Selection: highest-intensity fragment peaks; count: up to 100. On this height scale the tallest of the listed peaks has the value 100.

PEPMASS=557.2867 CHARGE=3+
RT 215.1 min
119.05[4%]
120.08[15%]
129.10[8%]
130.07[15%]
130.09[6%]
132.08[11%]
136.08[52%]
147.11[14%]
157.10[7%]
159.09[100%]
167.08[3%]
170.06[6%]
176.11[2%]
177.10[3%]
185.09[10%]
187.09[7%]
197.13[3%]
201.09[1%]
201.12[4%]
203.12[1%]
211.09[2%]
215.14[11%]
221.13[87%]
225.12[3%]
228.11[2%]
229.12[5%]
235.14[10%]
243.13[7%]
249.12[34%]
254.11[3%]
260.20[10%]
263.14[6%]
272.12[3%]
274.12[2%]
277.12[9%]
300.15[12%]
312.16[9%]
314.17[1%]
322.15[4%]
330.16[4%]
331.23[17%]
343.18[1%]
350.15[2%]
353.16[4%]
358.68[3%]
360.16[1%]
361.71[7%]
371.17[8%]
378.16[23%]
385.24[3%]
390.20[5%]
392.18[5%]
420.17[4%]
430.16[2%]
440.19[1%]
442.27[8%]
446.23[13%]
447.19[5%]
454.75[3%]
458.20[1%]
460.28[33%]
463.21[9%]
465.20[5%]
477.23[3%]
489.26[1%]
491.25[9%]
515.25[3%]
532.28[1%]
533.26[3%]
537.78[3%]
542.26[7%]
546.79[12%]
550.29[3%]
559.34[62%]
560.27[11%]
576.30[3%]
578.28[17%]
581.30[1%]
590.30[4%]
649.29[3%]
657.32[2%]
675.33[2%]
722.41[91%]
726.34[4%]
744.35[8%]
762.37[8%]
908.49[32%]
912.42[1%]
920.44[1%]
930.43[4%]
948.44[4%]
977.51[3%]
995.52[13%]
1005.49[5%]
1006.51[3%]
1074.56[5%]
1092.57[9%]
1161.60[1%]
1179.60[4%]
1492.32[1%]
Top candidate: TFELSPSWYVEALK
Conf.: confident
Monoisotopic mass: 1668.8399 Da
Precursor mass error: -1.0 ppm
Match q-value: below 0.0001
Precursor neutral mass: 1668.838 Da
Matched peaks: 120.08 imm F, 129.10 y1-H2O, 130.09 y1-NH3, 136.08 imm Y, 147.11 y1, 157.10 internal-SP-CO, 159.09 imm W, 167.08 internal-SP-H2O, 185.09 internal-SP, 201.09 internal-EA, 201.12 internal-LS, 215.14 internal-EL-CO, 221.13 a2, 225.12 internal-EL-H2O, 229.12 internal-VE, 235.14 internal-YV-CO, 243.13 internal-EL, 249.12 b2, 254.11 internal-SPS-H2O, 260.20 y2, 263.14 internal-YV, 272.12 internal-SPS, 274.12 internal-SW, 277.12 internal-FE, 300.15 internal-VEA, 312.16 internal-ELS-H2O, 314.17 internal-EAL, 322.15 internal-WY-CO, 330.16 internal-ELS, 331.23 y3, 350.15 internal-WY, 353.16 internal-PSW-H2O, 360.16 b3-H2O, 361.71 y6²⁺, 371.17 internal-PSW, 378.16 b3, 390.20 internal-FEL, 392.18 internal-YVE, 442.27 y4-H2O, 446.23 y7-NH3²⁺, 454.75 y7²⁺, 458.20 internal-SPSW, 460.28 y4, 463.21 internal-YVEA, 477.23 internal-FELS, 489.26 y8-H2O²⁺, 491.25 b4, 537.78 y9-H2O²⁺, 546.79 y9²⁺, 550.29 a5, 559.34 y5, 560.27 b5-H2O, 578.28 b5, 581.30 y10-H2O²⁺, 590.30 y10²⁺, 657.32 b6-H2O, 675.33 b6, 722.41 y6, 744.35 b7-H2O, 762.37 b7, 908.49 y7, 930.43 b8-H2O, 948.44 b8, 977.51 y8-H2O, 995.52 y8, 1074.56 y9-H2O, 1092.57 y9, 1179.60 y10

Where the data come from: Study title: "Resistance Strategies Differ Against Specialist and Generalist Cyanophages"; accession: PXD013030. Conditions of this sample: organism: Synechococcus; treatment: cyanophage infection. The protease used was trypsin. Fragmentation was carried out by HCD, with Q Exactive as the instrument.